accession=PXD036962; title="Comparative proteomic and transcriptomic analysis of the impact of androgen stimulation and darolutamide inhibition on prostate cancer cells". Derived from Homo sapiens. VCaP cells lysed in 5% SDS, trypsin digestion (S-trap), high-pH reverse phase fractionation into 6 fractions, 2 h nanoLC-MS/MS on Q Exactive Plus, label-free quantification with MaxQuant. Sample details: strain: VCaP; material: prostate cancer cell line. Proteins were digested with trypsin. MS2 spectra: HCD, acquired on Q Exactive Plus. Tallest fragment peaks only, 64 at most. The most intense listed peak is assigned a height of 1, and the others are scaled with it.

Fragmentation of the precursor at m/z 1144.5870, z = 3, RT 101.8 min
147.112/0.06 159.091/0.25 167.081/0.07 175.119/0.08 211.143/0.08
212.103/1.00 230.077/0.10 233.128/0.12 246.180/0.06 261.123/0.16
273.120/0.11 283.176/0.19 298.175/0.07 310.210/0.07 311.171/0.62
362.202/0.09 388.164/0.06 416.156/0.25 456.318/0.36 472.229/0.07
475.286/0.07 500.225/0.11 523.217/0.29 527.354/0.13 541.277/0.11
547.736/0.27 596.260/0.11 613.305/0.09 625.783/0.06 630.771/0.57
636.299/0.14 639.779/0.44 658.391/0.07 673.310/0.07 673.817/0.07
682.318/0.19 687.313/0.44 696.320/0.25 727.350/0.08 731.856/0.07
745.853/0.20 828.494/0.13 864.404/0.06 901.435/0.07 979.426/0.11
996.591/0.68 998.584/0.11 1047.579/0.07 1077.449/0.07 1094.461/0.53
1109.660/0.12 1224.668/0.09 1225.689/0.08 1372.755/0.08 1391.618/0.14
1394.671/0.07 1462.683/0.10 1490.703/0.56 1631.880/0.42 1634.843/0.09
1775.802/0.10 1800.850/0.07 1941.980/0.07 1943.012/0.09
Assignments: y1 +K = 147.112; y2 +V = 246.180; y4 +PL = 456.318; y5 +A = 527.354; y6 +M = 658.391; y8 +GL = 828.494; y10 +PA = 996.591; y11 +L = 1109.660; y15 = 1631.880; b5 = 500.225; b6 +I = 613.305; b7 +N = 727.350; b8 +H = 864.404; b9 +D = 979.426; b10 +D = 1094.461; b10++ = 547.736; b11++ +P = 596.260; b12++ +S = 639.779; b13 +L = 1391.618; b13++ = 696.320; b14 +V = 1490.703; b14++ = 745.853; b17 +PNV = 1800.850; b10-NH3 = 1077.449; b12-H2O++ = 630.771; b13-H2O++ = 687.313; a5 = 472.229; int. LP = 211.143; int. PN = 212.103; int. PY-CO = 233.128; int. PY = 261.123; int. PSL = 298.175; int. LVP = 310.210; int. VPN = 311.171; int. PYFD = 523.217; int. PAGLMA = 541.277; int. PYFDL = 636.299
Peptide call: [Gln->pyro-Glu]-QGPPHINHDDPSLVPNVPYFDLPAGLMAPLVK
Conf.: 99%
Runners-up: none
Theoretical neutral mass: 3430.7384 Da
Cleavages seen: 19 of 31
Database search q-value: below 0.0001
Taxon: Homo sapiens
Observed mass: 3430.739 Da
Residues whose order the peaks leave open: Q1-H5, P15-V17, P18-D21, P23-A24, G25-L26, P29-L30
Probably co-isolated: DNWVSFM[Oxidation]DTMLQMSILGSAK [z=2] - b2 = 230.077; y4 = 362.202; b3 = 416.156; y5 = 475.286; y10 = 1047.579